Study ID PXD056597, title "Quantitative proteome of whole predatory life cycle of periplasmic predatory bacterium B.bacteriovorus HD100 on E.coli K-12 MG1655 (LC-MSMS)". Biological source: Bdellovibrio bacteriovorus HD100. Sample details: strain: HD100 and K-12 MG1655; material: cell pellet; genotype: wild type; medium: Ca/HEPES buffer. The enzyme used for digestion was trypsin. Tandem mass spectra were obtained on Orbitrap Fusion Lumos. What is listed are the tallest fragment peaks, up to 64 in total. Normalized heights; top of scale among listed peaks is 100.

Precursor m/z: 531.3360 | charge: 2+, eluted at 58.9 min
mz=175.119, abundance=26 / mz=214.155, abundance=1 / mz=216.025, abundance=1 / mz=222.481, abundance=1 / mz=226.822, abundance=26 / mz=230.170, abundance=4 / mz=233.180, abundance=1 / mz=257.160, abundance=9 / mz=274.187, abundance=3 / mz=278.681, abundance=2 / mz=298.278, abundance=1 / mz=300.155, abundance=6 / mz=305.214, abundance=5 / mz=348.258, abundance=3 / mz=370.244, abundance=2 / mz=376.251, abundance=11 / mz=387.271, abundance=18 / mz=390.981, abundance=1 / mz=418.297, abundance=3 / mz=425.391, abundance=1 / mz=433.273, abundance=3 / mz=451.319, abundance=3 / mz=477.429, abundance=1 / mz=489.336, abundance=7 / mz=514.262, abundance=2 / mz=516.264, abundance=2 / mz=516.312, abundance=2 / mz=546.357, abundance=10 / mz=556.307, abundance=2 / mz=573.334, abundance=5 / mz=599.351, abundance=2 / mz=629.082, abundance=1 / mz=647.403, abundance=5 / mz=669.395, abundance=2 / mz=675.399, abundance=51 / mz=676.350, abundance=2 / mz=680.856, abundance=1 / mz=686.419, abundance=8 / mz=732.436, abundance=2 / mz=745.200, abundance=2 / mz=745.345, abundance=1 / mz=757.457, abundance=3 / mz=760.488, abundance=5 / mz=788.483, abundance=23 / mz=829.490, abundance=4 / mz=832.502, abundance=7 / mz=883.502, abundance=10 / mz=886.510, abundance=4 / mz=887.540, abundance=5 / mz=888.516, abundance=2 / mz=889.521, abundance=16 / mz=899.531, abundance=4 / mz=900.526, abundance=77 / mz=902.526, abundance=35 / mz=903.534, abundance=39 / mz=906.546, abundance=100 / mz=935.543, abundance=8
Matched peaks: y1 (175.12), y2 (274.19), y3 (387.27), y4 (516.31), y5 (573.33), y6 (686.42), b1 (376.25), b2 (489.34), b3 (546.36), b4 (675.40), b5 (788.48), y2-NH3 (257.16), y3-NH3 (370.24), y5-NH3 (556.31), y6-NH3 (669.40), a1 (348.26), a4 (647.40), a5 (760.49), internal LGE (300.16), whole tag (305.21)
Sequences that fit:
1) (tmtpro)-ALGEIVR	0.99
Calculated monoisotopic mass: 1060.6565 Da; Explained intensity: 35%; Bonds covered: 6 of 6; Protein match: Uncharacterized protein (Bd1580, Q6MMP6)